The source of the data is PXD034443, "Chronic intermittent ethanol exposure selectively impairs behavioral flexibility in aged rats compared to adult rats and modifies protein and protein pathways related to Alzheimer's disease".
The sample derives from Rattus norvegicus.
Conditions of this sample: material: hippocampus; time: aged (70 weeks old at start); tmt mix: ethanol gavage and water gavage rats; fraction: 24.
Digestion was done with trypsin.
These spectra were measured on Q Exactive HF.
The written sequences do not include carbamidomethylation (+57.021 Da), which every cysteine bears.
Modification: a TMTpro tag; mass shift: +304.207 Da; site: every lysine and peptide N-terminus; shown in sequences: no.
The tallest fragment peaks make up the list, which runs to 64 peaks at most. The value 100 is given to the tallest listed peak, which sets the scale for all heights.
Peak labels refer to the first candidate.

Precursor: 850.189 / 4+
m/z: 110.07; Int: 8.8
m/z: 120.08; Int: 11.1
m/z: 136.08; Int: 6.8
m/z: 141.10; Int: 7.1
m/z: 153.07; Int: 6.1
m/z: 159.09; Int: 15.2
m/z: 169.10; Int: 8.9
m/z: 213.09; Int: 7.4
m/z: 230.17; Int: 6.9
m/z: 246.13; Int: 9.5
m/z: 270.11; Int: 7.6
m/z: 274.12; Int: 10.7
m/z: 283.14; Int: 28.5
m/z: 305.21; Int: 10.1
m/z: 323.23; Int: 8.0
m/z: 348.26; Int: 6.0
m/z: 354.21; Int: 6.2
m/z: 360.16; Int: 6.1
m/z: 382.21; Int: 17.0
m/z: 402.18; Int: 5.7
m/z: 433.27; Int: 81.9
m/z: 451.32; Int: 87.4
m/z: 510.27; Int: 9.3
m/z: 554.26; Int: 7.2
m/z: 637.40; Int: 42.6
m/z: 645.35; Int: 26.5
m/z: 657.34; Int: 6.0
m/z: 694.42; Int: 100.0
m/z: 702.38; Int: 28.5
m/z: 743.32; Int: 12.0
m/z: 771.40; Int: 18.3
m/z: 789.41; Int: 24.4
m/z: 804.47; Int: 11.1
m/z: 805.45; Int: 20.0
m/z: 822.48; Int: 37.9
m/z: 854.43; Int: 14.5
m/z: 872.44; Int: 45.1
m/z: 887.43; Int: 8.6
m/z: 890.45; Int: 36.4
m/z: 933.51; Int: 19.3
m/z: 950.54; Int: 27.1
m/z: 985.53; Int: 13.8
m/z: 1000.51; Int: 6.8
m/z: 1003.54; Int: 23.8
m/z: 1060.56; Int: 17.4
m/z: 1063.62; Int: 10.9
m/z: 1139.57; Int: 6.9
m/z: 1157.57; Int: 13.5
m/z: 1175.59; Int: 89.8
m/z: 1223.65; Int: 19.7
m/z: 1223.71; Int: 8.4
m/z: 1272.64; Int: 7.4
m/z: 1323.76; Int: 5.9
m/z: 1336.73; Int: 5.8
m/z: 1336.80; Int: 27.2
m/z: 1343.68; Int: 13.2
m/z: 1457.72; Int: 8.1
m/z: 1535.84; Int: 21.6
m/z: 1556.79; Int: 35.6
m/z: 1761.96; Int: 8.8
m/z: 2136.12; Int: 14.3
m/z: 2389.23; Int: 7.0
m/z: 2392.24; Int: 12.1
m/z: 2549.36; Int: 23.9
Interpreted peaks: y_1 +K at 451.32, y_2 +W at 637.40, y_3 +G at 694.42, y_4 +Q at 822.48, y_5 +Q at 950.54, y_6 +I at 1063.62, y_7 +C at 1223.65, y_8 +I at 1336.73, b_1 +Q at 433.27, b_3 +PD at 645.35, b_4 +G at 702.38, b_5 +S at 789.41, b_6 +T at 890.45, b_7 +L at 1003.54, b_8 +G at 1060.56, b_9 +D at 1175.59, b_10 +P at 1272.64, b_11 +A at 1343.68, b_12 +N at 1457.72, b_13 +V at 1556.79, y_4-H2O at 804.47, y_4-NH3 at 805.45, y_5-NH3 at 933.51, b_5-H2O at 771.40, b_6-H2O at 872.44, b_7-H2O at 985.53, b_9-H2O at 1157.57, int PA-CO at 141.10, int PA at 169.10, int PD at 213.09, int IC-CO at 246.13, int PDG at 270.11, int IC at 274.12, int PAN at 283.14, int PANV at 382.21, int CIQ at 402.18, int PANVQ at 510.27, int PANVQF at 657.34, immonium F at 120.08, immonium W at 159.09, cleaved tag at 305.21
Best candidate: QPDGSTLGDPANVQFTEICIQQGWK - very high, 99%
Modifications: only the fixed ones
Chemical formula: C137[13C]14H235N35[15N]4O47S
Calculated mass: 3396.7269 Da
Intensity explained: 81%
Backbone bonds with an ion: 20 of 24
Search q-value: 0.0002
Organism: Rattus norvegicus
Measured neutral mass: 3396.727 Da